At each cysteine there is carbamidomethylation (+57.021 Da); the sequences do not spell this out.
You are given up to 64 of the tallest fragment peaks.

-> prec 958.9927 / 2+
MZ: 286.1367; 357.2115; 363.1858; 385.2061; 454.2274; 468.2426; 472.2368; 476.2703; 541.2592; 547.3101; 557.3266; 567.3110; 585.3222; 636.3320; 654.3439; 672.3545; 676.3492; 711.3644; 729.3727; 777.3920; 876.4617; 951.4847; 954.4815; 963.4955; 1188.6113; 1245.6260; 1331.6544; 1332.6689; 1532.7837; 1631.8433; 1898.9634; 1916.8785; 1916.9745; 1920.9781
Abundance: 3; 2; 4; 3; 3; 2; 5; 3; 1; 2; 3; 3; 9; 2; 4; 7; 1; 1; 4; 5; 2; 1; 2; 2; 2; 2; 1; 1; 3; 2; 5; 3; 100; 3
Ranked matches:
1) LGDVSLSGPQSVTEALSEK | 0.99
Theoretical neutral mass: 1915.9739 Da
Precursor error: -1.6 ppm
Matched intensity: 91%
Bonds covered: 13 of 18
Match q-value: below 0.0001
Source protein: PDZ/DHR/GLGF domain protein (Amuc_1844, B2UN50)
Taxon: Akkermansia muciniphila
Residues whose order the peaks leave open: L1-D3, P9-Q10, S17-K19
Marked peaks: 363.1858: y3 | 476.2703: y4 | 547.3101: y5 | 676.3492: y6 | 777.3920: y7 | 876.4617: y8 | 963.4955: y9 | 1188.6113: y11 | 1245.6260: y12 | 1332.6689: y13 | 1532.7837: y15 | 1631.8433: y16 | 286.1367: b3 | 385.2061: b4 | 472.2368: b5 | 585.3222: b6 | 672.3545: b7 | 729.3727: b8 | 954.4815: b10 | 454.2274: b5-H2O | 567.3110: b6-H2O | 654.3439: b7-H2O | 711.3644: b8-H2O | 357.2115: a4 | 557.3266: a6 | 1916.9745: prec

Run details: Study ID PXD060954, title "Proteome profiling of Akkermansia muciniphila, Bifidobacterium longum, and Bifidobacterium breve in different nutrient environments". The material is from Akkermansia muciniphila ATCC BAA-835. Sample conditions: strain: ATCC BAA-835; treatment: monoculture; medium: BHI base medium; material: cell pellet; time: 24 h. The protease used was trypsin. Measured on timsTOF Pro.